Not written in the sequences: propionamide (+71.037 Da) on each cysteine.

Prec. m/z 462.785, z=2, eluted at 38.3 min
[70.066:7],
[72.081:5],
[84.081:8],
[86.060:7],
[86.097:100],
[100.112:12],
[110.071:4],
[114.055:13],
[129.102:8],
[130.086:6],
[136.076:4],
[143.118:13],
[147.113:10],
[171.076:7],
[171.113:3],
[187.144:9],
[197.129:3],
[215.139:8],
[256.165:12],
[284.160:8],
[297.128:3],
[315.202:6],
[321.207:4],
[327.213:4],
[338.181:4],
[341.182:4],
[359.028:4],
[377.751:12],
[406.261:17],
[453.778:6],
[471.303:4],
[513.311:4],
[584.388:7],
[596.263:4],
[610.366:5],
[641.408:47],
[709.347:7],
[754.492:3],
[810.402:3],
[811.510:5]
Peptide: [+42.0106]-AGLGLRPAK
Estimated confidence: almost certain, 99%
Close rivals: none in contention
Chemical formula: C41H73N13O11
Explained intensity: 81%
Bonds covered: 7 of 8
Neutral mass: 923.555 Da
Stretches of unproven order: P7-A8
Peak labels: y1 147.113, y3 315.202, y4 471.303, y5 584.388, y6 641.408, y6 2+ 321.207, y7 754.492, y7 2+ 377.751, y8 811.510, y8 2+ 406.261, b1 114.055, b2 171.076, b3 284.160, b4 341.182, b6 610.366, y1-H2O 129.102, y1-NH3 130.086, a1 86.060, a3 256.165, prec-H2O 2+ 453.778, internal-GL-CO 143.118, internal-GL 171.113, internal-GLR 327.213, imm. P 70.066, imm. K-NH3 84.081, imm. L/I 86.097

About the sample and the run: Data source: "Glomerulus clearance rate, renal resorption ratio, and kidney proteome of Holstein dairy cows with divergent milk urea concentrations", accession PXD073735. organism=Bos taurus. Experimental condition: strain: German Holstein; material: kidney cortex and medulla; medium: total mixed ration, 15% crude protein. Peptides were produced with trypsin as the protease. Acquired on Q Exactive HF.